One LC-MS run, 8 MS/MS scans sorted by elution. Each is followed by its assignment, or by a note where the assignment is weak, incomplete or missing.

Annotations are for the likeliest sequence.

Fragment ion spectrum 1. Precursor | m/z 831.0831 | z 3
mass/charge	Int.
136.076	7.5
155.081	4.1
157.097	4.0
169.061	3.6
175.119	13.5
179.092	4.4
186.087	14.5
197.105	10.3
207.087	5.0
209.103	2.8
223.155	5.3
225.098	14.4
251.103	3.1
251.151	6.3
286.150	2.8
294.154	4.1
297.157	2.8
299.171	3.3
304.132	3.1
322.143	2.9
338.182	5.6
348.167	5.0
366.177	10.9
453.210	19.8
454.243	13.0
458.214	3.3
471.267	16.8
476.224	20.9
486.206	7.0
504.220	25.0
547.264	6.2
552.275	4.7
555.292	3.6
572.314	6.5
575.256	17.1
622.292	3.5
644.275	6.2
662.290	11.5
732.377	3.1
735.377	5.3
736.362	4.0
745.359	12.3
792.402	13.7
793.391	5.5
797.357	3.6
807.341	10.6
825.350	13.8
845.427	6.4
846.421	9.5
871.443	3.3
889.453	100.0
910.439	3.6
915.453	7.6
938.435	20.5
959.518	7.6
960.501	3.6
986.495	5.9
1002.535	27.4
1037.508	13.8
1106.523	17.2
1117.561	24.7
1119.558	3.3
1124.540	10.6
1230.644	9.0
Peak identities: 175.119 [y1 +R], 471.267 [y4 +PAQ], 572.314 [y5 +T], 735.377 [y6 +Y], 792.402 [y7 +G], 889.453 [y8 +P], 1002.535 [y9 +L], 1117.561 [y10 +D], 1230.644 [y11 +L], 504.220 [b5], 575.256 [b6 +A], 662.290 [b7 +S], 825.350 [b8 +Y], 938.435 [b9 +L], 1037.508 [b10 +V], 1124.540 [b11 +S], 745.359 [b14++ +HLD], 286.150 [y2-NH3], 454.243 [y4-NH3], 555.292 [y5-NH3], 871.443 [y8-H2O], 486.206 [b5-H2O], 644.275 [b7-H2O], 807.341 [b8-H2O], 1106.523 [b11-H2O], 622.292 [b12-H2O++], 793.391 [b15-NH3++], 155.081 [a2], 476.224 [a5], 547.264 [a6], 797.357 [a8], 910.439 [a9], 197.105 [int SH-CO], 207.087 [int SH-H2O], 209.103 [int HA], 223.155 [int HL-CO], 225.098 [int SH], 251.103 [int SY], 251.151 [int HL], 297.157 [int PAQ], 338.182 [int SHL], 366.177 [int HLD], 453.210 [int SHLD], 136.076 [imm(Y)]
Call: [-17.0265]-QAPSHASYLVSHLDLPGYTPAQR, confident, 99%
Species: Proteus mirabilis

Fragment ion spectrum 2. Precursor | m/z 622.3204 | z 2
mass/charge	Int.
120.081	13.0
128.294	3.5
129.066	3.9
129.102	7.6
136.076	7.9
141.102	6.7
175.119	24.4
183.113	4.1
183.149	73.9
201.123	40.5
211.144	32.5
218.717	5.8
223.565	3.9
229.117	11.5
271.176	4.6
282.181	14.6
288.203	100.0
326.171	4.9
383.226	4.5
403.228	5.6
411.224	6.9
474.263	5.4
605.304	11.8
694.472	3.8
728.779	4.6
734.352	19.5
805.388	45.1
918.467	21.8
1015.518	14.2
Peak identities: 175.119 [y1 +R], 288.203 [y2 +I], 403.228 [y3 +D], 474.263 [y4 +A], 605.304 [y5 +M], 734.352 [y6 +E], 805.388 [y7 +A], 918.467 [y8 +L], 1015.518 [y9 +P], 229.117 [b2 +DL], 326.171 [b3 +P], 271.176 [y2-NH3], 201.123 [a2], 183.149 [int LP-CO], 211.144 [int LP], 282.181 [int PLA], 411.224 [int PLAE]
Call: DLPLAEMADIR, confident, 99%
Species: Proteus mirabilis

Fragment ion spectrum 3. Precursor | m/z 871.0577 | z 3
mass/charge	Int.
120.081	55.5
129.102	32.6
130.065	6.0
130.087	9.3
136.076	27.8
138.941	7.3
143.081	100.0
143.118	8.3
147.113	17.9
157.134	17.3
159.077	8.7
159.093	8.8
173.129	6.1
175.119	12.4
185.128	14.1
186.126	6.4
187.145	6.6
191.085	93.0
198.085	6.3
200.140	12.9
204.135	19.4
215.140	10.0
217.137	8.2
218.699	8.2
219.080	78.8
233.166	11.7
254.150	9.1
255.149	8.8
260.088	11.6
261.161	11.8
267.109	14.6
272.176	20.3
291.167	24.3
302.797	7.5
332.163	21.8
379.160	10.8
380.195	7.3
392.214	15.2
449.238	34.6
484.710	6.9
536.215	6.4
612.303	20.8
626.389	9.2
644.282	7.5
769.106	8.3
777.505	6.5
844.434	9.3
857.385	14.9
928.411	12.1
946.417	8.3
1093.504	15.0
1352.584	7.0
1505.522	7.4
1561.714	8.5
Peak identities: 147.113 [y1 +K], 204.135 [y2 +G], 291.167 [y3 +S], 392.214 [y4 +T], 449.238 [y5 +G], 612.303 [y6 +Y], 946.417 [y9 +GNY], 1093.504 [y10 +F], 1352.584 [y12 +C[+57.0215]V], 219.080 [b2 +SM], 332.163 [b3 +I], 129.102 [y1-H2O], 130.087 [y1-NH3], 928.411 [y9-H2O], 644.282 [b7-H2O], 191.085 [a2], 157.134 [int IA-CO], 159.077 [int AS], 185.128 [int IA], 233.166 [int FI-CO], 260.088 [int SGD], 261.161 [int FI], 267.109 [int EH], 380.195 [int IEH], 120.081 [imm(F)], 136.076 [imm(Y)]
Call: SMIASGDFIEHAC[+57.0215]VFGNYYGTSGK, fairly confident, 90%
Species: Proteus mirabilis

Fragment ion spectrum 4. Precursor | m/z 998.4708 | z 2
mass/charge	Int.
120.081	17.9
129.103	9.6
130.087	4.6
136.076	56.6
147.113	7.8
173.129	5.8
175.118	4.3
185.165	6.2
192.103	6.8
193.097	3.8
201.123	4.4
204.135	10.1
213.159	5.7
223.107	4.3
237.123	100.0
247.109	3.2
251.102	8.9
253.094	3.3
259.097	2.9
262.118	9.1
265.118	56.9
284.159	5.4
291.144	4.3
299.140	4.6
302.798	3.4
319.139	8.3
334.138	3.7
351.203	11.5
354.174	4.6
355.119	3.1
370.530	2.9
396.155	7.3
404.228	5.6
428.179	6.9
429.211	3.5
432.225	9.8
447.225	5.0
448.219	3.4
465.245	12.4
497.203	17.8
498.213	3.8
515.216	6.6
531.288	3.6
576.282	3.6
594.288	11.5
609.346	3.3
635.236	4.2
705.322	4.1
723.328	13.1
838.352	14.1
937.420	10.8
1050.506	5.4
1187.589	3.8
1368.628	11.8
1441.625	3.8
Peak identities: 147.113 [y1 +K], 204.135 [y2 +G], 351.203 [y3 +F], 465.245 [y4 +N], 594.288 [y5 +E], 723.328 [y6 +E], 838.352 [y7 +D], 937.420 [y8 +V], 1050.506 [y9 +I], 1368.628 [y13], 265.118 [b2 +TY], 428.179 [b3 +Y], 515.216 [b4 +S], 129.103 [y1-H2O], 130.087 [y1-NH3], 448.219 [y4-NH3], 576.282 [y5-H2O], 705.322 [y6-H2O], 247.109 [b2-H2O], 497.203 [b4-H2O], 237.123 [a2], 173.129 [int SI-CO], 185.165 [int IV-CO], 201.123 [int SI], 213.159 [int IV], 223.107 [int YS-CO], 251.102 [int YS], 262.118 [int NF], 319.139 [int NFG], 120.081 [imm(F)], 136.076 [imm(Y)]
Call: TYYSIGGGFIVDEENFGK, confident, 99%
Species: Proteus mirabilis

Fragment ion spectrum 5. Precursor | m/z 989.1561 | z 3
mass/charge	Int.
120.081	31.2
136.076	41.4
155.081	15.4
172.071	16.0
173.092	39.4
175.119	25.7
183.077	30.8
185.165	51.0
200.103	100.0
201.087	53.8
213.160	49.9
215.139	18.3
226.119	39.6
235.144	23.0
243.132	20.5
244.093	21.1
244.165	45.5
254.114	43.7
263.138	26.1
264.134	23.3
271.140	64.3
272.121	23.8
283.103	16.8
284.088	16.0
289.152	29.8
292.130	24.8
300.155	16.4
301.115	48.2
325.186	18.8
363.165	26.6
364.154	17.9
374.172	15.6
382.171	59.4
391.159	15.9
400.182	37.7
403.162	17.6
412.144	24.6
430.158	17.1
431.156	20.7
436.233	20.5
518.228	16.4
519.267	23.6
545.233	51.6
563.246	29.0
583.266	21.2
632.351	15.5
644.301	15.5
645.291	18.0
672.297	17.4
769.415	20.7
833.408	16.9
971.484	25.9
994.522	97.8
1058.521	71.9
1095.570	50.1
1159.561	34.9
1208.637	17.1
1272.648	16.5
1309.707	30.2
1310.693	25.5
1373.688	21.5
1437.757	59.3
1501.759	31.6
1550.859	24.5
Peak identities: 175.119 [y1 +R], 436.233 [y3 +FN], 583.266 [y4 +M[+15.9949]], 833.408 [y6 +HL], 1058.521 [y8 +PQ], 1159.561 [y9 +T], 1272.648 [y10 +I], 1373.688 [y11 +T], 1501.759 [y13 +GA], 201.087 [b2 +EA], 272.121 [b3 +A], 400.182 [b4 +Q], 563.246 [b5 +Y], 519.267 [y4-CH4SO], 632.351 [y5-CH4SO], 769.415 [y6-CH4SO], 994.522 [y8-CH4SO], 1095.570 [y9-CH4SO], 1309.707 [y11-CH4SO], 1437.757 [y13-CH4SO], 183.077 [b2-H2O], 254.114 [b3-H2O], 382.171 [b4-H2O], 545.233 [b5-H2O], 644.301 [b6-H2O], 645.291 [b6-NH3], 173.092 [a2], 271.140 [int AAQ], 283.103 [int EGN-H2O], 300.155 [int LEG], 301.115 [int EGN], 363.165 [int AQY], 391.159 [int NEF], 430.158 [int EGNE], 120.081 [imm(F)], 136.076 [imm(Y)]
Call: EAAQYVLEGNEFLGATITPQHLM[+15.9949]FNR, confident, 99%
Species: Proteus mirabilis

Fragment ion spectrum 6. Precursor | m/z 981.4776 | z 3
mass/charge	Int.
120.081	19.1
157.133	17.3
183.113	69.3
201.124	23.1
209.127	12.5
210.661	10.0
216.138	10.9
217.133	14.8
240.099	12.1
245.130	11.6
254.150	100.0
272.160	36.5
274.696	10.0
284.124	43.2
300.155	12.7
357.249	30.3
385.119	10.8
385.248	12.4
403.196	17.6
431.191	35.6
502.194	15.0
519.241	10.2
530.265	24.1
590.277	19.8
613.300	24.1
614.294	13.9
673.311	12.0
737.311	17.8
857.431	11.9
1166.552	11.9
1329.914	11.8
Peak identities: 519.241 [y4], 590.277 [y5 +A], 737.311 [y6 +M[+15.9949]], 201.124 [b2 +VT], 272.160 [b3 +A], 385.248 [b4 +I], 673.311 [y6-CH4SO], 857.431 [y8-CH4SO], 183.113 [b2-H2O], 254.150 [b3-H2O], 357.249 [a4], 217.133 [int PF-CO], 245.130 [int PF], 284.124 [int PAD], 431.191 [int PADF], 120.081 [imm(F)]
Call: VTAIPADFVTIASTETC[+57.0215]PFAIM[+15.9949]ANEEK, tentative, 60%

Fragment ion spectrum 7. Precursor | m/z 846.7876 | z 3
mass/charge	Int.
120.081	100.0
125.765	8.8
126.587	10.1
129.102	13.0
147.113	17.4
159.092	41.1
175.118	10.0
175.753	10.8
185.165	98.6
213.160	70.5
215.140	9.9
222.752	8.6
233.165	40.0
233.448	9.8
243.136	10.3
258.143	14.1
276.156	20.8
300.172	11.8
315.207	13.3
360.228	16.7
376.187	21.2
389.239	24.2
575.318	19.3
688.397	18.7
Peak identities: 147.113 [y1 +K], 276.156 [y2 +E], 389.239 [y3 +L], 575.318 [y4 +W], 688.397 [y5 +L], 213.160 [b2 +VL], 360.228 [b3 +F], 129.102 [y1-H2O], 258.143 [y2-H2O], 185.165 [a2], 215.140 [int TI], 243.136 [int IE], 300.172 [int LW], 376.187 [int FLD], 120.081 [imm(F)], 159.092 [imm(W)]
Call: VLFLDEPTNHLDIETILWLEK, fairly confident, 90%
Species: Proteus mirabilis

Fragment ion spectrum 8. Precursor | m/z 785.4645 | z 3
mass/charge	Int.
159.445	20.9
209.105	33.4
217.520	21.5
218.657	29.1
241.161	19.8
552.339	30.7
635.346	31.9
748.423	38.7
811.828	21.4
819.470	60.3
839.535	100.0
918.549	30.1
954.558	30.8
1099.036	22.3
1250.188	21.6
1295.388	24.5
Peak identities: 839.535 [y7], 954.558 [y8 +D], 209.105 [b2 +AH], 635.346 [b6], 748.423 [b7 +L], 819.470 [b8 +A], 918.549 [b9 +V], 552.339 [int PVIEL]
Call: AHILEALAVALANIDPVIELIR, fairly confident, 90%
Species: Proteus mirabilis

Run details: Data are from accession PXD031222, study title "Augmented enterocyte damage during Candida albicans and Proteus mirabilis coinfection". The study covers Candida albicans and Proteus mirabilis HI4320. The sample: strain: HI4320; medium: KBM cell culture medium; treatment: none (unconditioned medium); time: 5 h. Peptides were generated by digestion with trypsin. What were the spectra measured on? Q Exactive HF.